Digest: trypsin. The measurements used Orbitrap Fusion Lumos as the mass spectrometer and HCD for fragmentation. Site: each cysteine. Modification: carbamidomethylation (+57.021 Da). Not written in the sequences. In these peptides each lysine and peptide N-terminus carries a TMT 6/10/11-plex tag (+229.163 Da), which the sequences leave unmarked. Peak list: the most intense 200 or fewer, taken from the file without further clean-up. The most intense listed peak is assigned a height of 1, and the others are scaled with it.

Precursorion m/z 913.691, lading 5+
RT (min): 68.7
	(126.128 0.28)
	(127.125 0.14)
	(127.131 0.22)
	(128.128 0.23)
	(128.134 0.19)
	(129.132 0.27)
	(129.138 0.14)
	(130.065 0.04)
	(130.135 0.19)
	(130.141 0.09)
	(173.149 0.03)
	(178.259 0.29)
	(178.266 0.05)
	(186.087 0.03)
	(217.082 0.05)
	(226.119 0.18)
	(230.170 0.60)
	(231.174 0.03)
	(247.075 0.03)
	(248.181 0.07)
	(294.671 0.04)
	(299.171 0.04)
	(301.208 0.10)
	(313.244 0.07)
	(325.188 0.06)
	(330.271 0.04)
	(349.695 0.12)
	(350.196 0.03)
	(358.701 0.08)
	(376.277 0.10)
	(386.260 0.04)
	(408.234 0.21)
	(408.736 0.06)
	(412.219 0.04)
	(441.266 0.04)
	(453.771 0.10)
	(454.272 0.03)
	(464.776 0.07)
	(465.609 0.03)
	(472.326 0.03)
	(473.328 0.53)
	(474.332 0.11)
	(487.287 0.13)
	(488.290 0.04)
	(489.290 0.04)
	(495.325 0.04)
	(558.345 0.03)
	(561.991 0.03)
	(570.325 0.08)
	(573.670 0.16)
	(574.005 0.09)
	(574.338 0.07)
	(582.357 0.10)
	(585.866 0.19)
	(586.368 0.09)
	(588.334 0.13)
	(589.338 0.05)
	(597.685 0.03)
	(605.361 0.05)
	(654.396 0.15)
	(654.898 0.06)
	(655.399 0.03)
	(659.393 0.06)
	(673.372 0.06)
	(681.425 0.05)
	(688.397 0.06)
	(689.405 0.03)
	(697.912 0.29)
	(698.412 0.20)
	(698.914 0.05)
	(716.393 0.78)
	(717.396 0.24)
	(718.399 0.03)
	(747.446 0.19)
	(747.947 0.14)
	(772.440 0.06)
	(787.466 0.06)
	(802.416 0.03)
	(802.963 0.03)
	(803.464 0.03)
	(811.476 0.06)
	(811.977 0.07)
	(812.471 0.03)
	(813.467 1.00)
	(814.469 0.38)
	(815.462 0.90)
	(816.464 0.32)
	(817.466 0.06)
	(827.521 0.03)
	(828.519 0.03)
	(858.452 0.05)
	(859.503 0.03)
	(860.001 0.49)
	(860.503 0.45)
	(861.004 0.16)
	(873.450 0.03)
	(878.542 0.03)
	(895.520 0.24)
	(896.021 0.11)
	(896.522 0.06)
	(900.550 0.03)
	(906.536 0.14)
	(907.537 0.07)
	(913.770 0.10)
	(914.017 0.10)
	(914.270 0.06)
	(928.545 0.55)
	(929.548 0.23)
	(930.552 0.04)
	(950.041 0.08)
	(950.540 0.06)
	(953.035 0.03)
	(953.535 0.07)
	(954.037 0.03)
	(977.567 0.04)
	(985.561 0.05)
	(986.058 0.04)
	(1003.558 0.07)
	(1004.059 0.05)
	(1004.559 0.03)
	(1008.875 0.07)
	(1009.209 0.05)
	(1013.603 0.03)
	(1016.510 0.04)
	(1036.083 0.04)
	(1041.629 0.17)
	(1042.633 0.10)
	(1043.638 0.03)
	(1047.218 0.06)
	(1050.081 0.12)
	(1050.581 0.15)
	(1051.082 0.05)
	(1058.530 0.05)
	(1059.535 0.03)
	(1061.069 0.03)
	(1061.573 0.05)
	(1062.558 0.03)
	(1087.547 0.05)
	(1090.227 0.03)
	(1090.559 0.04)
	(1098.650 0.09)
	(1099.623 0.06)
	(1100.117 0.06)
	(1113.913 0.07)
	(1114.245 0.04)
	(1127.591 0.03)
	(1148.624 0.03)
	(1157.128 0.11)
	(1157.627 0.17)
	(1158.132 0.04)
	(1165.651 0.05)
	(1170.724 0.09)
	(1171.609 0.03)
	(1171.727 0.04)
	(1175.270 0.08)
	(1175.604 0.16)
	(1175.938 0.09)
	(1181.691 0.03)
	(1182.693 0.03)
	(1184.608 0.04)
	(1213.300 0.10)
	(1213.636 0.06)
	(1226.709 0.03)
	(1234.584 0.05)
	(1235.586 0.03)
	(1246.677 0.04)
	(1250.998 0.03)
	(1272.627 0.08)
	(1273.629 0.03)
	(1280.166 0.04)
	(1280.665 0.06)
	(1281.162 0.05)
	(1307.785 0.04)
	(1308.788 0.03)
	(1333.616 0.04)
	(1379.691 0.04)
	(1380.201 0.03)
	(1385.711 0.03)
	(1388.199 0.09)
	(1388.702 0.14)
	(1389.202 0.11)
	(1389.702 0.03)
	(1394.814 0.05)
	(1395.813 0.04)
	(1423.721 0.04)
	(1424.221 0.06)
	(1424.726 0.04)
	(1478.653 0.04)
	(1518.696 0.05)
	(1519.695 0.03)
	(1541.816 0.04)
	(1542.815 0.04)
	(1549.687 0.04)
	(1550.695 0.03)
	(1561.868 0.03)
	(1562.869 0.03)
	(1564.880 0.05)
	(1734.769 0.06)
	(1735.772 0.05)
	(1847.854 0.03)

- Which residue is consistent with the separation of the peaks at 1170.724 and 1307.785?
  Taking the difference yields 137.061, in agreement with histidine (H), residue mass 137.059.

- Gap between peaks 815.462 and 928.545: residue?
  They sit 113.083 apart, and that matches leucine or isoleucine (L/I) (residue mass 113.084).

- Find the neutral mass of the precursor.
  It comes to 4563.419 Da, via (m/z − 1.00728) × 5.

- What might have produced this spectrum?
  AWTQVLLGQAEDKAEVDMDTDAPQVSHKPGGEPK
Confidence in the match: near certain
Close rivals: none

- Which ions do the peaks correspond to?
  126.128  reporter ion
127.125  reporter ion
127.131  reporter ion
128.128  reporter ion
128.134  reporter ion
129.132  reporter ion
129.138  reporter ion
130.135  reporter ion
130.141  reporter ion
186.087  internal GQ
217.082  internal DT
226.119  internal PQ
230.170  tag ion
231.174  tag ion 13C
247.075  internal DM
299.171  internal LGQ
301.208  b1
325.188  internal PQV
376.277  y1
412.219  internal PQVS
465.609  y9³⁺
473.328  y2
474.332  y2 13C
487.287  b2
488.290  b2 13C
495.325  internal HK
558.345  internal KAE
570.325  b3-H2O
573.670  y12³⁺
574.005  y12³⁺ 13C
574.338  y12³⁺ 13C2
582.357  internal SHK
585.866  y7²⁺
586.368  y7²⁺ 13C
588.334  b3
589.338  b3 13C
654.396  y8²⁺
654.898  y8²⁺ 13C
655.399  y8²⁺ 13C2
659.393  y4
673.372  internal AEDK
681.425  internal VSHK
688.397  a4
689.405  a4 13C
697.912  y9²⁺
698.412  y9²⁺ 13C
698.914  y9²⁺ 13C2
716.393  b4
717.396  b4 13C
718.399  b4 13C2
747.446  y10²⁺
747.947  y10²⁺ 13C
787.466  a5
802.963  y11-NH3²⁺
803.464  y11-NH3²⁺ 13C
811.476  y11²⁺
811.977  y11²⁺ 13C
813.467  y6
814.469  y6 13C
815.462  b5
816.464  b5 13C
817.466  b5 13C2
860.001  y12²⁺
860.503  y12²⁺ 13C
861.004  y12²⁺ 13C2
895.520  y13²⁺
896.021  y13²⁺ 13C
896.522  y13²⁺ 13C2
900.550  a6
906.536  internal PQVSHK
907.537  internal PQVSHK 13C
928.545  b6
929.548  b6 13C
930.552  b6 13C2
950.041  b13²⁺
950.540  b13²⁺ 13C
953.035  y14²⁺
953.535  y14²⁺ 13C
954.037  y14²⁺ 13C2
985.561  b14²⁺
986.058  b14²⁺ 13C
1003.558  y15²⁺
1004.059  y15²⁺ 13C
1004.559  y15²⁺ 13C2
1041.629  b7
1042.633  b7 13C
1043.638  b7 13C2
1050.081  b15²⁺
1050.581  b15²⁺ 13C
1051.082  b15²⁺ 13C2
1061.069  y16²⁺
1061.573  y16²⁺ 13C
1098.650  b8
1099.623  b16²⁺
1100.117  b16²⁺ 13C
1148.624  b17-NH3²⁺
1157.128  b17²⁺
1157.627  b17²⁺ 13C
1158.132  b17²⁺ 13C2
1170.724  y7
1171.727  y7 13C
1175.270  y27³⁺
1175.604  y27³⁺ 13C
1175.938  y27³⁺ 13C2
1226.709  b9
1280.166  b19²⁺
1280.665  b19²⁺ 13C
1281.162  b19²⁺ 13C2
1307.785  y8
1308.788  y8 13C
1379.691  b21-NH3²⁺
1380.201  b21-NH3²⁺ 13C
1388.199  b21²⁺
1388.702  b21²⁺ 13C
1389.202  b21²⁺ 13C2
1389.702  b21²⁺ 13C3
1394.814  y9
1395.813  y9 13C
1423.721  b22²⁺
1424.221  b22²⁺ 13C
1424.726  b22²⁺ 13C2
1541.816  b12
1542.815  b12 13C